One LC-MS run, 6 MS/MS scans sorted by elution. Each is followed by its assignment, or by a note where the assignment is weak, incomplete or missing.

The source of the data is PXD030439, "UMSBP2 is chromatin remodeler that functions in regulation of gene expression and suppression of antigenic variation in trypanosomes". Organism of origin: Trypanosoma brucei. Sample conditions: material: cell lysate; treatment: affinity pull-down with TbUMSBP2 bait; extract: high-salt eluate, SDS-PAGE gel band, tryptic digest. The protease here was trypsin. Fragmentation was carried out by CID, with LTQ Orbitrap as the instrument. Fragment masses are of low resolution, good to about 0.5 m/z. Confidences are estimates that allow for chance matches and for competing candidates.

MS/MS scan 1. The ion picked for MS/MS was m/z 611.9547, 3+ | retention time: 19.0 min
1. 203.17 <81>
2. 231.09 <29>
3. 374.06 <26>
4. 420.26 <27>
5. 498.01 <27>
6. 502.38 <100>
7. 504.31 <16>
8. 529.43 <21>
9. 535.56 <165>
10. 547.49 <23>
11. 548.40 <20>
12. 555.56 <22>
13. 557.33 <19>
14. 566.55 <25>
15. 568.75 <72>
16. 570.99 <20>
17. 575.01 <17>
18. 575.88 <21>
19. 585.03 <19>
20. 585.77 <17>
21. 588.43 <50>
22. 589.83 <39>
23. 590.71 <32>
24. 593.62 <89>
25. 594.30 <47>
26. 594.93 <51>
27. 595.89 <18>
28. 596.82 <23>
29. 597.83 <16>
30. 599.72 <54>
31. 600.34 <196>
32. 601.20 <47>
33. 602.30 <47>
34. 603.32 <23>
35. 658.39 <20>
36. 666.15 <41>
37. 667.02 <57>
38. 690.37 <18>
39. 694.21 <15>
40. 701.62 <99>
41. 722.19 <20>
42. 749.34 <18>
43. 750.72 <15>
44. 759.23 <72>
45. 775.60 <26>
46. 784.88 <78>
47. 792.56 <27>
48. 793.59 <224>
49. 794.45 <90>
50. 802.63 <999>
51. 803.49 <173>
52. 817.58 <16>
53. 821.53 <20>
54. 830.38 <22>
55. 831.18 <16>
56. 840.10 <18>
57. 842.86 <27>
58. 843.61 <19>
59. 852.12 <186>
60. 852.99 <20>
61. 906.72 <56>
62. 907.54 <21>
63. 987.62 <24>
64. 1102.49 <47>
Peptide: unknown

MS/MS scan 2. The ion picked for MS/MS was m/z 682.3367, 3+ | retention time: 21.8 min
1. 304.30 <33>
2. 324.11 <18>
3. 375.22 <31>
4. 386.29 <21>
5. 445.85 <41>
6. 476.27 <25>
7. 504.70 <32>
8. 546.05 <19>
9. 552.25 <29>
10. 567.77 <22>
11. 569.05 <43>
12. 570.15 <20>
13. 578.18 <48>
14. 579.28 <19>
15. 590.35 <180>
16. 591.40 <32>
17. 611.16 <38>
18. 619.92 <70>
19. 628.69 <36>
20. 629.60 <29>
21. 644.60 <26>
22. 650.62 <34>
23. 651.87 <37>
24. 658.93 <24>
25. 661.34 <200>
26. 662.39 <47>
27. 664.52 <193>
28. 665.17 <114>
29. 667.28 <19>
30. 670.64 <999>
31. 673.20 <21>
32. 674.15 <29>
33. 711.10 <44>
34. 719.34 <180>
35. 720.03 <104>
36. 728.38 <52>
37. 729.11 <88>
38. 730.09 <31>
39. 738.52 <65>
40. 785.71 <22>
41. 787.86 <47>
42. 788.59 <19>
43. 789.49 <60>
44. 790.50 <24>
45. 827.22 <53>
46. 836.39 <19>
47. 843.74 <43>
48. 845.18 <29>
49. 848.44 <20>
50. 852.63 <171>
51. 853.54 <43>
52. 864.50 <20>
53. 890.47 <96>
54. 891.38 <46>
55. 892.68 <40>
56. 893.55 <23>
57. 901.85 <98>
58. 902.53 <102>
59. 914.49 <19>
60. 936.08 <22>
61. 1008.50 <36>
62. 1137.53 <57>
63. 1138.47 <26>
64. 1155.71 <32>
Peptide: ELVEVRNN(deam)AETQANTAER
Estimated probability: 50%
Alternative assignments: ELVEVRN(deam)NAETQANTAER - 45%
Positional isomers that this scan does not fully resolve.
Assigned peaks, assuming the first: 304.30 is y2, 375.22 is y3, 476.27 is y4, 590.35 is y5, 661.34 is y6, 789.49 is y7, 890.47 is y8, 738.52 is y13 2+, 852.63 is y15 2+, 901.85 is y16 2+, 1155.71 is b10, 728.38 is b13 2+, 936.08 is b17 2+, 719.34 is b13-H2O 2+, 591.40 is y5 M+1, 662.39 is y6 M+1, 790.50 is y7 M+1, 891.38 is y8 M+1

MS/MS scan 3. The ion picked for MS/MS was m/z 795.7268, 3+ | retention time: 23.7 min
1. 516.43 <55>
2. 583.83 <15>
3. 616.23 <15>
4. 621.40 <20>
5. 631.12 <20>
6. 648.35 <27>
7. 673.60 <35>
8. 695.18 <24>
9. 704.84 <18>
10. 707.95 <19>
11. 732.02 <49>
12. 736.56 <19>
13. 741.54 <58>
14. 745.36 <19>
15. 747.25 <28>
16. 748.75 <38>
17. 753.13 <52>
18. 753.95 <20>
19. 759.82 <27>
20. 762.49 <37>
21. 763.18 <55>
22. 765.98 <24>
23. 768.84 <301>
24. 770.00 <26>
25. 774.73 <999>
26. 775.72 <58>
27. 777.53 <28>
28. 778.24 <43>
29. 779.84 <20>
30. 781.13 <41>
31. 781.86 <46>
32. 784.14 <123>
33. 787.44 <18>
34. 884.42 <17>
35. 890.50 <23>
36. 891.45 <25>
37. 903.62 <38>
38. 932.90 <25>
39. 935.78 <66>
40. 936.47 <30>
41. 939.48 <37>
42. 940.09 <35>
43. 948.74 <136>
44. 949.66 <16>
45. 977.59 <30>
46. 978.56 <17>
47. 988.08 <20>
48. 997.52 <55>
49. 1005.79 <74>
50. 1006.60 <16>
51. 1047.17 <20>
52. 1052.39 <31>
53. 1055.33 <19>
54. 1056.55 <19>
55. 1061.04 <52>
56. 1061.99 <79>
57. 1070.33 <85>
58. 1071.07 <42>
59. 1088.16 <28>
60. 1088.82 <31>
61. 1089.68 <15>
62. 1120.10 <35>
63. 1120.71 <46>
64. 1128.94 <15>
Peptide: unidentified

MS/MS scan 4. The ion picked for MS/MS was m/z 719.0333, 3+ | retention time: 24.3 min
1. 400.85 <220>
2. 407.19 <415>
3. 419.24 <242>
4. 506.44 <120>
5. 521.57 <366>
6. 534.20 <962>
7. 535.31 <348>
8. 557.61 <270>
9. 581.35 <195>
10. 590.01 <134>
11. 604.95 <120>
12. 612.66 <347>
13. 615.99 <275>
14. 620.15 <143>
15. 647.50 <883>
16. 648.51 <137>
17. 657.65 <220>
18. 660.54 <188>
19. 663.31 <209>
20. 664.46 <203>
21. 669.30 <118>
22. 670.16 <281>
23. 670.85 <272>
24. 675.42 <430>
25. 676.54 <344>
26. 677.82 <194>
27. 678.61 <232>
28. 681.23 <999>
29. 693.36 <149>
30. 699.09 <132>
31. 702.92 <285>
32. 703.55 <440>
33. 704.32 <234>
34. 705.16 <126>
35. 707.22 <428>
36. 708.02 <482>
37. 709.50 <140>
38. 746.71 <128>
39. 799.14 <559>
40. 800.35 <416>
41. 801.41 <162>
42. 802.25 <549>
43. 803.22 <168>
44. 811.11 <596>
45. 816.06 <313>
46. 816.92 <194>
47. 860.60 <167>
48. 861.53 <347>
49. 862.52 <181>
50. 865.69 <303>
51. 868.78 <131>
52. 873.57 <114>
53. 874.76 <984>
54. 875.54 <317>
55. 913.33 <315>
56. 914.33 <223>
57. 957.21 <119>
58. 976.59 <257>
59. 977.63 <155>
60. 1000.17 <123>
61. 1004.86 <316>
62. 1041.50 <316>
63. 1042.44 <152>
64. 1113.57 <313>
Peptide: RFDDEHIQHDIKNVPYK picked at isotope +1
Estimated probability: 99%
Monoisotopic mass: 2153.0654 Da
Assigned peaks: 407.19 is y3, 861.53 is y7, 976.59 is y8, 1113.57 is y9, 557.61 is y9 2+, 677.82 is y11 2+, 746.71 is y12 2+, 811.11 is y13 2+, 419.24 is b3, 534.20 is b4, 663.31 is b5, 400.85 is b6 2+, 913.33 is b7, 1041.50 is b8, 521.57 is b8 2+, 590.01 is b9 2+, 647.50 is b10 2+, 874.76 is b14 2+, 1004.86 is b16 2+, 535.31 is b4 M+1, 862.52 is y7 M+1, 914.33 is b7 M+1, 977.63 is y8 M+1, 1042.44 is b8 M+1

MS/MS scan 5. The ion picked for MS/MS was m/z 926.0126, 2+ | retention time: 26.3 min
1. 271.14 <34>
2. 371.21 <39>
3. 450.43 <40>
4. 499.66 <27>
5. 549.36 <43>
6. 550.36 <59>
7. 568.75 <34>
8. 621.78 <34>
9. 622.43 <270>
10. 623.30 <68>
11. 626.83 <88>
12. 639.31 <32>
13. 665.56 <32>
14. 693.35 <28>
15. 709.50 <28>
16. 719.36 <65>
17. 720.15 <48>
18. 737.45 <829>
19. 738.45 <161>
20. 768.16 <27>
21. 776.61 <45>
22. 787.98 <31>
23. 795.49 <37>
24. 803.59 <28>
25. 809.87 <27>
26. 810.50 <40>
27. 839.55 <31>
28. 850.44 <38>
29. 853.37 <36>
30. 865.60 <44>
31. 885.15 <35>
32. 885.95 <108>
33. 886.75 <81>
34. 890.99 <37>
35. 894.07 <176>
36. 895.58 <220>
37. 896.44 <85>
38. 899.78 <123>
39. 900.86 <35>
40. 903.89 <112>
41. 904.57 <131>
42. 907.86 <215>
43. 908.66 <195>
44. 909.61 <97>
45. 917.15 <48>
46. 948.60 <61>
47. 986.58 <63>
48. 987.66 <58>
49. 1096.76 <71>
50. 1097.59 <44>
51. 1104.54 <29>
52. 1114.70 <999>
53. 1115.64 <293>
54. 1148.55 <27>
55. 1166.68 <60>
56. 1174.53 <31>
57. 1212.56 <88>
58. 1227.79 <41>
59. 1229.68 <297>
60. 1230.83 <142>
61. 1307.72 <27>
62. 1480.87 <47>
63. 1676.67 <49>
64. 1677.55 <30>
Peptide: VVTKGDDKPVIQVQFR + a sodium ion in place of a proton (+21.982 Da) (site open)
Estimated probability: 90%
Assigned peaks: 549.36 is y4, 986.58 is y8, 1114.70 is y9, 1229.68 is y10, 776.61 is y13 2+, 622.43 is b6, 737.45 is b7, 865.60 is b8, 1174.53 is b11, 1096.76 is y9-H2O, 719.36 is b7-H2O, 709.50 is a7, 917.15 is parent-H2O 2+, 623.30 is b6 M+1, 738.45 is b7 M+1, 1115.64 is y9 M+1, 1230.83 is y10 M+1

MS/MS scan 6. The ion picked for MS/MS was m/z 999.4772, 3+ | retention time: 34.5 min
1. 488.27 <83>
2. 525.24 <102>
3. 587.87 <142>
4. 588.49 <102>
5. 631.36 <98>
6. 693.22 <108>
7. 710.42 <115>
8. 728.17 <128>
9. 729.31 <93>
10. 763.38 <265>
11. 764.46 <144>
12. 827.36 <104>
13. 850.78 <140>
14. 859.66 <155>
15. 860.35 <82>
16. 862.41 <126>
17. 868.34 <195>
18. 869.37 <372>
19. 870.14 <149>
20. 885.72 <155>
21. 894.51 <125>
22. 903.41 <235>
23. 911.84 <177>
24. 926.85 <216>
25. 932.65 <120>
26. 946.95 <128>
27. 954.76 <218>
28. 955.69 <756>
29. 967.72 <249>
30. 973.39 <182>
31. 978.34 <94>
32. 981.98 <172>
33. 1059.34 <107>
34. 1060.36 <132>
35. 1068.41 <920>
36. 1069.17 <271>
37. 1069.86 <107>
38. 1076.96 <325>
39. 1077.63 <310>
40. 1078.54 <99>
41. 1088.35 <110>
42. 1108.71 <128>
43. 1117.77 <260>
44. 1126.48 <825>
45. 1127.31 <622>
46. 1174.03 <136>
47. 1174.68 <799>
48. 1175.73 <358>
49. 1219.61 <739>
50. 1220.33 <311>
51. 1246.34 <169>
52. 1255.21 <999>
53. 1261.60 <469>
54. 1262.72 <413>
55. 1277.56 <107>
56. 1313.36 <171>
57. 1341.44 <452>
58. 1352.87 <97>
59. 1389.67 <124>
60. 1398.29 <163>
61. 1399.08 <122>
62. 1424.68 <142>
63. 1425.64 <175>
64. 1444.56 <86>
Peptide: SNNGDAWVQDGN(deam)GKQYSPSQVGAFVLEK
Estimated probability: 85%
Monoisotopic mass: 2995.3948 Da
Precursor mass error: +5.0 ppm
Assigned peaks: 763.38 is y7, 862.41 is y8, 1077.63 is y10, 1174.68 is y11, 587.87 is y11 2+, 1261.60 is y12, 1424.68 is y13, 869.37 is y16 2+, 955.69 is y18 2+, 1076.96 is y20 2+, 1219.61 is y22 2+, 1341.44 is y25 2+, 1398.29 is y26 2+, 932.65 is y26 3+, 1444.56 is b14, 868.34 is b16 2+, 911.84 is b17 2+, 1068.41 is b20 2+, 1425.64 is b27 2+, 728.17 is b7-NH3, 827.36 is b8-NH3, 1108.71 is b21-H2O 2+, 488.27 is y4 or b5, 631.36 is y12 2+ or y18-H2O 3+, 1117.77 is b21 2+ or y21-H2O 2+, 1126.48 is y21 2+ or b11-H2O, 1255.21 is b24 2+ or y23 2+, 764.46 is y7 M+1, 1078.54 is y10 M+1, 1175.73 is y11 M+1, 1262.72 is y12 M+1